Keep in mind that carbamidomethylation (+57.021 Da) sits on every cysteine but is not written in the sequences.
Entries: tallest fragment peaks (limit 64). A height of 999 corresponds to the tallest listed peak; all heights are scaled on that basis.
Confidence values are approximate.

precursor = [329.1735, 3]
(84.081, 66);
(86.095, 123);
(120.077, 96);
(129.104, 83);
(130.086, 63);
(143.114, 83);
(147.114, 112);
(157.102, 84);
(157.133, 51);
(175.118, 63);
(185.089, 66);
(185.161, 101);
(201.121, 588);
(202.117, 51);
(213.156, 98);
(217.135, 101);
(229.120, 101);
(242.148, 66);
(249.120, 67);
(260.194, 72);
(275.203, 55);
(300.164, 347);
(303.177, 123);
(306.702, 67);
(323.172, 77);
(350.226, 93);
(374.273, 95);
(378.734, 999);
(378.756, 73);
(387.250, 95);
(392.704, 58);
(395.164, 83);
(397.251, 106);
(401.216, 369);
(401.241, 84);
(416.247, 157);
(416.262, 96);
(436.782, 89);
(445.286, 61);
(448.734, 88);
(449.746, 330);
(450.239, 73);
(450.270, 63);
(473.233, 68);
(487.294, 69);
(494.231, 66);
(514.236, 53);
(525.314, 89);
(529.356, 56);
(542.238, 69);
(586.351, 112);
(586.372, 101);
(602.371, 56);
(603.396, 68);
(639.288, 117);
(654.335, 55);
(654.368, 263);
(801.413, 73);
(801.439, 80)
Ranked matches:
#1 SPFEQHIK (0.99)
Mods: none | Elemental formula: C45H68N12O13 | Theoretical neutral mass: 984.5029 Da | Error: -4.3 ppm | Backbone bonds with an ion: 7 of 7 | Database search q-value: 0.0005 | Residues the ladder does not order: none
Explained peaks: 147.114: y1; 260.194: y2; 397.251: y3; 525.314: y4; 654.368: y5; 801.413: y6; 401.216: y6(2+); 449.746: y7(2+); 300.164: y7(3+); 185.089: b2; 130.086: y1-NH3; 392.704: y6-NH3(2+); 323.172: p-H2O(3+); 395.164: int. EQH; 542.238: int. FEQH; 639.288: int. PFEQH; 84.081: immonium K-NH3; 86.095: immonium L/I

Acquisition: Organism of origin: Homo sapiens. Sample details: strain: 414C2 induced pluripotent stem cell line; material: cells. Digestion protease: trypsin. Mass spectrometer: TripleTOF 5600.